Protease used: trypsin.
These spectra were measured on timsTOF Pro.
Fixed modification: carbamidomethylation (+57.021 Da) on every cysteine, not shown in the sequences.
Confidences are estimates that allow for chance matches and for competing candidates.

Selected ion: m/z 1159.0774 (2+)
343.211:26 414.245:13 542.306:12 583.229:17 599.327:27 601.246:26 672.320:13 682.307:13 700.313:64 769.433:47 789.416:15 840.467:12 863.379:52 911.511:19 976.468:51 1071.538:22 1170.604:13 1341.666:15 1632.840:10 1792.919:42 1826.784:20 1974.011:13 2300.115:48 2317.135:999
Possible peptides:
#1 EDVQEVYIGNVCAAGLGQAPAR | near certain, 99%
Theoretical neutral mass: 2316.1168 Da | Error: +10.1 ppm | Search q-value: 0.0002 | Measured neutral mass: 2316.140 Da | Order taken from the database: E1-V3, Q4-E5, G9-N10, G15-L16, P20-R22
Fragment ions: y3 = 343.211, y4 = 414.245, y5 = 542.306, b5-H2O = 583.229, y6 = 599.327, b5 = 601.246, a6 = 672.320, b6-H2O = 682.307, b6 = 700.313, y8 = 769.433, y9 = 840.467, b7 = 863.379, y10 = 911.511, b8 = 976.468, y11 = 1071.538, y12 = 1170.604, y14 = 1341.666, y19 = 1974.011, p = 2317.135